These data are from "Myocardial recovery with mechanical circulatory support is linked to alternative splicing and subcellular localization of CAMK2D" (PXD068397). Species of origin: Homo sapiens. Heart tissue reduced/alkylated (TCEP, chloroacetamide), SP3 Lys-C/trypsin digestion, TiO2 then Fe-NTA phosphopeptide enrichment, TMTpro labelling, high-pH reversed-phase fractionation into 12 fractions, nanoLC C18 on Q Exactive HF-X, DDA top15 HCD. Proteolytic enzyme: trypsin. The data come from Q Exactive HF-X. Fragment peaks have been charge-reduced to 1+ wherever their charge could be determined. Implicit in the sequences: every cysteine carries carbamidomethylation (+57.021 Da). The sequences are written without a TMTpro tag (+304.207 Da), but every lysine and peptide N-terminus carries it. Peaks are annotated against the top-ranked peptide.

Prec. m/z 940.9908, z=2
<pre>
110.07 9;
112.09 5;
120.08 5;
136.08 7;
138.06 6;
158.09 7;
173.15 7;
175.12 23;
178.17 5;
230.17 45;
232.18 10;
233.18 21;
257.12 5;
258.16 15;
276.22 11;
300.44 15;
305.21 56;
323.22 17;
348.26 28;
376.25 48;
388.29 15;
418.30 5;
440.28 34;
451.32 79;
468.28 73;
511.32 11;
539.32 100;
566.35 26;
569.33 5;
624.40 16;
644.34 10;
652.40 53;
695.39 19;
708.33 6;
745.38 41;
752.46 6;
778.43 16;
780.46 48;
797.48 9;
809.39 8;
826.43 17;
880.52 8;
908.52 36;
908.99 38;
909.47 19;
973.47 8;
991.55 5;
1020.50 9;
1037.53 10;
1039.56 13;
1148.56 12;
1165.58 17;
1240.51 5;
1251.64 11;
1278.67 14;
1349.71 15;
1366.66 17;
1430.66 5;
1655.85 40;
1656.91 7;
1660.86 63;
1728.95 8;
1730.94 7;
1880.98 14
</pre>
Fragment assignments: 539.32 (b2); 451.32 (y1); 468.28 (b1); 305.21 (tag ion); 652.40 (b3); 780.46 (b4); 908.99 (parent-CH4SO 2+); 908.52 (b5); 440.28 (a1); 566.35 (y2); 909.47 (y5-CH4SO); 695.39 (y3); 1165.58 (y7-CH4SO); 826.43 (y4); 1366.66 (b9-CH4SO); 624.40 (a3); 1349.71 (y9-CH4SO); 1278.67 (y8-CH4SO); 1880.98 (parent); 511.32 (a2); 1251.64 (b8-CH4SO); 1037.53 (y6-CH4SO); 880.52 (a5); 973.47 (y5); 136.08 (imm. Y); 752.46 (a4); 991.55 (b6-CH4SO); 1430.66 (b9); 257.12 (int(QQ))
Candidate: YAIQQM(ox)MEDK
ID confidence: 50%
Close rivals: YAIQQMM(ox)EDK, probability 45%
Localization is not certain.
Protein match: Myomesin-2 (MYOM2, P54296)
Taxon: Homo sapiens
Precursor neutral mass: 1879.967 Da